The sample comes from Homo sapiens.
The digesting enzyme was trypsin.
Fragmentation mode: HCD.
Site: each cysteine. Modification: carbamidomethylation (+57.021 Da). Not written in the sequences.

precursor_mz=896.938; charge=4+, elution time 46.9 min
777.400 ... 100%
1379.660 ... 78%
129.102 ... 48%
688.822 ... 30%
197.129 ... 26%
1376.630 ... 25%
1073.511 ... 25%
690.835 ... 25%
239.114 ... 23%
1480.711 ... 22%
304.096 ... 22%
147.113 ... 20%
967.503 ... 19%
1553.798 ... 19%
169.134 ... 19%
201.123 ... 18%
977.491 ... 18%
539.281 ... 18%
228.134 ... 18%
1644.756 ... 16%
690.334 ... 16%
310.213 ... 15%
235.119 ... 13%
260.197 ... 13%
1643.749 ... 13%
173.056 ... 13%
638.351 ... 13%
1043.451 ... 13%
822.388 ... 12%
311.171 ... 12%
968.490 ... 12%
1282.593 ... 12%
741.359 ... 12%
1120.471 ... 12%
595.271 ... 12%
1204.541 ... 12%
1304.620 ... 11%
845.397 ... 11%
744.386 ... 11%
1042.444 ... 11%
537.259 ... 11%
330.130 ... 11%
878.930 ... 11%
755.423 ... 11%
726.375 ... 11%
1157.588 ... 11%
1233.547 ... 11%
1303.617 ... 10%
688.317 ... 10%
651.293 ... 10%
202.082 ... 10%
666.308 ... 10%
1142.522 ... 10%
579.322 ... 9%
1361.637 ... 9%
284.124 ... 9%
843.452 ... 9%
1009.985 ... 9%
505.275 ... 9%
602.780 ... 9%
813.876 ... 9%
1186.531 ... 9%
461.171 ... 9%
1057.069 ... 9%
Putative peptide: EVSKSNVVDDMVQSNPVLYTPGEEPDHCVVIK
Confidence: highly likely, 90%
Mods: only the fixed ones
Share of listed intensity explained: 44%
Bonds covered: 13 of 31
Source protein: Inositol-3-phosphate synthase 1 (ISYNA1, Q9NPH2)
Residues: 353-384
Assignments: y12 at 1379.660; y1-18 at 129.102; b10 at 1073.511; y12^2+i at 690.835; y13 at 1480.711; y1 at 147.113; y8 at 967.503; a2 at 201.123; y12^2 at 690.334; internal PVL at 310.213; y2 at 260.197; y14^2 at 822.388; internal NPV at 311.171; b11 at 1204.541; b12+i at 1304.620; b7 at 744.386; b10^2 at 537.259; internal VDD at 330.130; y15^2 at 878.930; y6 at 755.423; b7-18 at 726.375; b12 at 1303.617; internal PGE at 284.124; b8 at 843.452; b11^2 at 602.780; y14-17^2 at 813.876; b11-18 at 1186.531; internal VDDM at 461.171